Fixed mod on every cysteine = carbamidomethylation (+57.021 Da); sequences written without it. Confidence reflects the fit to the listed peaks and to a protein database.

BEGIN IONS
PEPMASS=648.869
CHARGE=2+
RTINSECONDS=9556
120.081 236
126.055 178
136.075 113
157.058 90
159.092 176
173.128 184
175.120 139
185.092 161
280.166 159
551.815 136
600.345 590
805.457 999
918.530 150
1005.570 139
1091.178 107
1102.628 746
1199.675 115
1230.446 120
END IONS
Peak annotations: 805.457 is y7 | 1102.628 is y10 | 600.345 is y11²⁺ | 120.081 is immonium F | 185.092 is PS internal | 918.530 is y8 | 175.120 is y1 | 1005.570 is y9 | 551.815 is y10²⁺ | 1199.675 is y11
ID: PPPSIPTFATLR
ID confidence: very strong, 99%
Mods: none
Elemental formula: C61H97N15O16
Theoretical neutral mass: 1295.7238 Da
Intensity explained: 75%
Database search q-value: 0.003
Protein: Beta-2-glycoprotein 1 (APOH, P02749)
Protein positions: 143-154
Order not shown by the fragments: P6-L11

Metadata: Sample organism: Homo sapiens. Experimental condition: material: urine; method: Orbitrap Exploris 480, FAIMS 3 compensation voltages, 180 min gradient. Enzyme: trypsin. Which fragmentation method? HCD.